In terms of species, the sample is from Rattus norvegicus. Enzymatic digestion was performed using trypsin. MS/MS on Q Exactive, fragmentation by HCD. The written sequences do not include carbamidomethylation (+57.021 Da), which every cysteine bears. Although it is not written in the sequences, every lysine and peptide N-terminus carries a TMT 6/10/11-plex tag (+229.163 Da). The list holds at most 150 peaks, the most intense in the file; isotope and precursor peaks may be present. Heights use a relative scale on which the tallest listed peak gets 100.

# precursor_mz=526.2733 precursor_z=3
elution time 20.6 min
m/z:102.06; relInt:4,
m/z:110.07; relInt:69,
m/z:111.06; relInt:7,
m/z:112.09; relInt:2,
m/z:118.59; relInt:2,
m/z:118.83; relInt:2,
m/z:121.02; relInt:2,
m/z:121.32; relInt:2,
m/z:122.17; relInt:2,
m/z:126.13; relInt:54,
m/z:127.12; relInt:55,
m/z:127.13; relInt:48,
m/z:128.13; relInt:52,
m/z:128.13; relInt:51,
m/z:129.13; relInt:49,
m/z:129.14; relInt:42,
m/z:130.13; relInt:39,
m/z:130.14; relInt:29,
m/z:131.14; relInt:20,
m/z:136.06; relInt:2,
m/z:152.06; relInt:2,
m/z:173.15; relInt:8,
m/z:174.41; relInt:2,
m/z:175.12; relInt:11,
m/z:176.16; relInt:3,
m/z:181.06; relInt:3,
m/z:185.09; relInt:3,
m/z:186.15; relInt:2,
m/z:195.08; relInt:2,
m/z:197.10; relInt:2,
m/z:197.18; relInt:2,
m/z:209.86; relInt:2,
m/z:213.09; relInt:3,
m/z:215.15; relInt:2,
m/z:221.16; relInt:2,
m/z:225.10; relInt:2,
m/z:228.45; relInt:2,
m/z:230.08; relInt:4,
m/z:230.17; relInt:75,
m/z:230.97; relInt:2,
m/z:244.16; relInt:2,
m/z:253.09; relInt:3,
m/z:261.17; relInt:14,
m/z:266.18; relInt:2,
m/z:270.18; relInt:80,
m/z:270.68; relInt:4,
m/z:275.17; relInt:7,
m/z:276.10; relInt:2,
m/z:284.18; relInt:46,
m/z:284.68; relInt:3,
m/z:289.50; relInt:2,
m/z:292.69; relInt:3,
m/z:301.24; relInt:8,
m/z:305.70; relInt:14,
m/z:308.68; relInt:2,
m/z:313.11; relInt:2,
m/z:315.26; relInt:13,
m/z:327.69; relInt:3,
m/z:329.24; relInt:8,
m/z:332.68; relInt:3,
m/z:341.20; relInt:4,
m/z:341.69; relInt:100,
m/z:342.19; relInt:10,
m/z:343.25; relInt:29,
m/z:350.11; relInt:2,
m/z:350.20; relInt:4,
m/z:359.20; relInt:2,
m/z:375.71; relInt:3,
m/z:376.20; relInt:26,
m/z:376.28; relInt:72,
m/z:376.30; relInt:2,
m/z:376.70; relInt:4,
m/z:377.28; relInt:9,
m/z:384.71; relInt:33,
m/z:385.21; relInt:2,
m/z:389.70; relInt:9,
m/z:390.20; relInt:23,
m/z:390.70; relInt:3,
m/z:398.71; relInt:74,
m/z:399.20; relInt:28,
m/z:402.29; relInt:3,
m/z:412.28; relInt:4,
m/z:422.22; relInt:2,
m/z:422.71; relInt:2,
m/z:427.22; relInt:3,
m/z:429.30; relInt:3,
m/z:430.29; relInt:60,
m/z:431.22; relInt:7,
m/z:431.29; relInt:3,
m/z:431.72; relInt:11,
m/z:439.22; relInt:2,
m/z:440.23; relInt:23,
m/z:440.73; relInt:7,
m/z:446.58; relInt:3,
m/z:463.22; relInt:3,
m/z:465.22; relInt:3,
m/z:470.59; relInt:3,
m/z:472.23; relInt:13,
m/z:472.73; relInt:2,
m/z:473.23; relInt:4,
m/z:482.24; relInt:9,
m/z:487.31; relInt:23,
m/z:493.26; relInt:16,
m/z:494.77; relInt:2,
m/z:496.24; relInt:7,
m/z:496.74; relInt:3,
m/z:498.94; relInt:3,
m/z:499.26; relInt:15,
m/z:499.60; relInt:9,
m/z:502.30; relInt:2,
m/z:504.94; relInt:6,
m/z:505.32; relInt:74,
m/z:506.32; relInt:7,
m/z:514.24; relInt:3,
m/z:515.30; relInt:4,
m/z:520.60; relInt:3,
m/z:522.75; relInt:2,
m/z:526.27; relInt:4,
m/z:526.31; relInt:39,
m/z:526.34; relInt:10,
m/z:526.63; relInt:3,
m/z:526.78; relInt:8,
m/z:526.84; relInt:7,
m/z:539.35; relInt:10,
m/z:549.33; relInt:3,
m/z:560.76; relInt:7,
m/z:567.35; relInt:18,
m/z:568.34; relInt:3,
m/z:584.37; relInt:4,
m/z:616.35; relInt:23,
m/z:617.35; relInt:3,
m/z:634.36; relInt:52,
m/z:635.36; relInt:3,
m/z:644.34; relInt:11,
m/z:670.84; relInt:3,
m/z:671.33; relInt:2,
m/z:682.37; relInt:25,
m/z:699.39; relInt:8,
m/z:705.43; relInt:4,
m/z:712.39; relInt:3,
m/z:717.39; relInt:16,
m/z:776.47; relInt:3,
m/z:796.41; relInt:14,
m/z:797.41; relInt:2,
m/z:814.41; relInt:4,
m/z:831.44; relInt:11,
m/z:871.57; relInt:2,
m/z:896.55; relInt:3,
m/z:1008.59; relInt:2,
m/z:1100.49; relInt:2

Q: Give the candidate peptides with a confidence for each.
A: LSHDNM[+15.9949]EEK
How sure: 0.99

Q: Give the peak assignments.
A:
376.28 y1+ +K
505.32 y2+ +E
634.36 y3+ +E
343.25 b1+ +L
430.29 b2+ +S
567.35 b3+ +H
284.18 b3++
682.37 b4+ +D
341.69 b4++
796.41 b5+ +N
398.71 b5++
472.23 b6++ +M[+15.9949]
487.31 y2-H2O+
244.16 y2-H2O++
616.35 y3-H2O+
308.68 y3-H2O++
717.39 y4-CH4SO+
831.44 y5-CH4SO+
439.22 y5-H2O++
412.28 b2-H2O+
549.33 b3-H2O+
275.17 b3-H2O++
332.68 b4-H2O++
389.70 b5-H2O++
390.20 b5-NH3++
463.22 b6-H2O++
315.26 a1+
402.29 a2+
539.35 a3+
504.94 prec-CH4SO+++
520.60 prec-NH3+++
197.10 int. SH-CO
225.10 int. SH
230.08 int. DN
253.09 int. HD
102.06 immonium E
110.07 immonium H
230.17 intact tag
126.13 tag reporter
127.12 tag reporter
127.13 tag reporter
128.13 tag reporter
128.13 tag reporter
129.13 tag reporter
129.14 tag reporter
130.13 tag reporter
130.14 tag reporter
131.14 tag reporter
284.68 b3++ isotope
342.19 b4++ isotope
377.28 y1+ isotope
390.70 b5-NH3++ isotope
431.29 b2+ isotope
472.73 b6++ isotope
506.32 y2+ isotope
568.34 b3+ isotope
617.35 y3-H2O+ isotope
635.36 y3+ isotope

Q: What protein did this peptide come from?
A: Serine/threonine-protein phosphatase 1 regulatory subunit 10 (Ppp1r10, O55000), residues 450 to 458.

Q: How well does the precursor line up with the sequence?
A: m/z (calc) = 526.2729; error = +0.8 ppm.

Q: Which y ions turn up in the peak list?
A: y1, y2 and y3.

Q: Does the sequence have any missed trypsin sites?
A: None were missed.